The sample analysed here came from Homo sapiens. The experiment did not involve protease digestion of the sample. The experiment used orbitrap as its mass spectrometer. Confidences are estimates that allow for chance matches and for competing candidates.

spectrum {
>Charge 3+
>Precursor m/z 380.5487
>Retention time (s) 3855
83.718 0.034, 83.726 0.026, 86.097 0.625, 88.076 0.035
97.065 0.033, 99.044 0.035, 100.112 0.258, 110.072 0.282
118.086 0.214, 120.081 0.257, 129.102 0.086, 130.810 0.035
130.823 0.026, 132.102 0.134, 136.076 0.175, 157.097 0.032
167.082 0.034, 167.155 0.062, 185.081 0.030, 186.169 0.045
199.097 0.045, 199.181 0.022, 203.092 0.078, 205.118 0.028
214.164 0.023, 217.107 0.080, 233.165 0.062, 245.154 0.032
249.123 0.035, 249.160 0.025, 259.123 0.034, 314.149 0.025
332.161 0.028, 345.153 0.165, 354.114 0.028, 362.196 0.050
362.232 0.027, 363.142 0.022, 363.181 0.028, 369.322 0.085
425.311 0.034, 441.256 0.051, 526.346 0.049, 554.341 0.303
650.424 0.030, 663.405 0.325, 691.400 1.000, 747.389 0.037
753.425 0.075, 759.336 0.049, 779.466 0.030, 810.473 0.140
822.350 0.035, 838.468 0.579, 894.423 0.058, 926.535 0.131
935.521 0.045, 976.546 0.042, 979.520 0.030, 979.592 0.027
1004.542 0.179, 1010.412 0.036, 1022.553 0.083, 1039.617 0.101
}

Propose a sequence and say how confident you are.
1. RVANLHFPSV, probability 99%

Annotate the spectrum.
imm L/I 86.097; imm H 110.072; y1 118.086; b2-NH3^2 120.081; y2 205.118; int FPS-H2O 314.149; int FPS 332.161; b4 441.256; a5 526.346; b5 554.341; a6 663.405; b6 691.400; a7 810.473; b7 838.468; b8 935.521; b9-H2O 1004.542; b9 1022.553